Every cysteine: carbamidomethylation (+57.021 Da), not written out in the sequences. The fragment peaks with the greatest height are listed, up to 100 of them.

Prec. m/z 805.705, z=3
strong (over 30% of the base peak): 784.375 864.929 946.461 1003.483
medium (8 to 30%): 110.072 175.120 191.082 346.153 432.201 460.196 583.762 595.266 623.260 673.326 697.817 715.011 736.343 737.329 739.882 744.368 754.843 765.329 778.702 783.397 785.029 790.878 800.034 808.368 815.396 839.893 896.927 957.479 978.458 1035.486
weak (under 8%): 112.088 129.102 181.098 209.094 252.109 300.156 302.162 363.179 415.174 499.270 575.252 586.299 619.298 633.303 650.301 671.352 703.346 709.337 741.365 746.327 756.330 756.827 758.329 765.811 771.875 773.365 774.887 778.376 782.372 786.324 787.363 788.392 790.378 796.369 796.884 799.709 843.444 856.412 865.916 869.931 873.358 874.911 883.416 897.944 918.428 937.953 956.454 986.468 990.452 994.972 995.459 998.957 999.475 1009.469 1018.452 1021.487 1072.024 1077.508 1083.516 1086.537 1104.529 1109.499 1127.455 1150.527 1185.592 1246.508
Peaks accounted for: 175.120: y1 +R; 650.301: y6; 737.329: y7 +S; 808.368: y8 +A; 1021.487: y10 +NV; 1150.527: y11 +E; 703.346: y13++ +RV; 771.875: y14++ +H; 815.396: y15++ +S; 896.927: y16++ +Y; 978.458: y17++ +Y; 1035.486: y18++ +N; 736.343: y19+++ +H; 209.094: b2 +[Gln->pyro-Glu]-QP; 346.153: b3 +H; 460.196: b4 +N; 623.260: b5 +Y; 786.324: b6 +Y; 873.358: b7 +S; 583.762: b9++ +HR; 633.303: b10++ +V; 697.817: b11++ +E; 754.843: b12++ +N; 839.893: b14++ +VA; 883.416: b15++ +S; 998.957: b18++ +SSG; 586.299: y6-CH4SO; 673.326: y7-CH4SO; 744.368: y8-CH4SO; 957.479: y10-CH4SO; 1185.592: y12-CH4SO; 671.352: y13-CH4SO++; 739.882: y14-CH4SO++; 783.397: y15-CH4SO++; 864.929: y16-CH4SO++; 946.461: y17-CH4SO++; 1003.483: y18-CH4SO++; 191.082: b2-H2O; 575.252: b9-NH3++; 746.327: b12-NH3++; 990.452: b18-NH3++; 181.098: a2; 432.201: a4; 595.266: a5; 758.329: a6; 784.375: parent-CH4SO+++; 799.709: parent-H2O+++; 800.034: parent-NH3+++; 415.174: internal-HNY; 110.072: imm(H); 112.088: imm(R-NH3)
Candidate: [Gln->pyro-Glu]-QPHNYYSHRVENVASSSGPM[Oxidation]R - 99%
Elemental formula: C102H151N33O34S
Calculated monoisotopic mass: 2414.0822 Da
Matched intensity: 70%
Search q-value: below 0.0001
From protein: Laminin subunit beta-3 (LAMB3, Q13751)
Taxon: Homo sapiens
Residues the ladder does not order: Q1-P2, S16-G18, P19-M20

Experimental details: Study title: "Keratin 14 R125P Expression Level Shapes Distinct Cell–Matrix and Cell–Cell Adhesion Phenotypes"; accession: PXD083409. Species sampled: Homo sapiens. Sample conditions: material: integrin adhesion complexes from keratinocytes; time: 72 h culture; extract: DTBP-crosslinked integrin adhesion complex isolation, in-gel trypsin digestion. Digestion protease: trypsin. What were the spectra measured on? Q Exactive HF.